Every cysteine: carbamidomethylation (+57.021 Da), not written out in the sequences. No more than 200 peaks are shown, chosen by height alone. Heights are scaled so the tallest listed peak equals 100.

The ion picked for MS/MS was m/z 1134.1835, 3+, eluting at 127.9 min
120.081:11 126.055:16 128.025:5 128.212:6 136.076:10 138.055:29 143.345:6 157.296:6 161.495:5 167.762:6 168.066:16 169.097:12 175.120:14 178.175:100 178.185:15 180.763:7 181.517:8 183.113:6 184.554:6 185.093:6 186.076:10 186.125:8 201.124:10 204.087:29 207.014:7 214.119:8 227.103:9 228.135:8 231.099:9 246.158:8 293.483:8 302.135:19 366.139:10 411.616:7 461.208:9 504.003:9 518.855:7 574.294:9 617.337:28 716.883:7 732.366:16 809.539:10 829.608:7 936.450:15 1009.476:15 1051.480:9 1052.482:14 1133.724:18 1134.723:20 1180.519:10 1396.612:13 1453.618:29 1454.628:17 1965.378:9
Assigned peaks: y1+ = 175.120 | y2+ = 246.158 | y7+ = 617.337 | y8+ = 732.366 | y10+ = 936.450 | y11+ = 1051.480 | y12+ = 1180.519 | y14+ = 1396.612 | y15+ = 1453.618 | b2+ = 201.124 | b4+ = 461.208 | b5+ = 574.294 | b2-H2O+ = 183.113 | internal AAA = 214.119 | immonium F = 120.081 | y11+ 13C = 1052.482 | y15+ 13C = 1454.628
Ranking:
* VTEMLVN[+0.9840]VLNICSDDELGSEEDGFDGATAAAR at M+1, probability 45%
* VTEMLVNVLN[+0.9840]ICSDDELGSEEDGFDGATAAAR at M+1, probability 35%

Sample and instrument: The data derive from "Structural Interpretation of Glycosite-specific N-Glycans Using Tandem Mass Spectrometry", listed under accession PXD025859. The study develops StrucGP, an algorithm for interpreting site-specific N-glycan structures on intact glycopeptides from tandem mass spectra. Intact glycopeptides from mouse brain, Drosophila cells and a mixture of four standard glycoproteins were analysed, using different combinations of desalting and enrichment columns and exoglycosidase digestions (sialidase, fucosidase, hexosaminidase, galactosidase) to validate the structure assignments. Conditions of this sample: organism: Mus musculus; material: brain; treatment: sialidase. Proteolysis was carried out with trypsin. Instrument and fragmentation method: Orbitrap Fusion Lumos, HCD.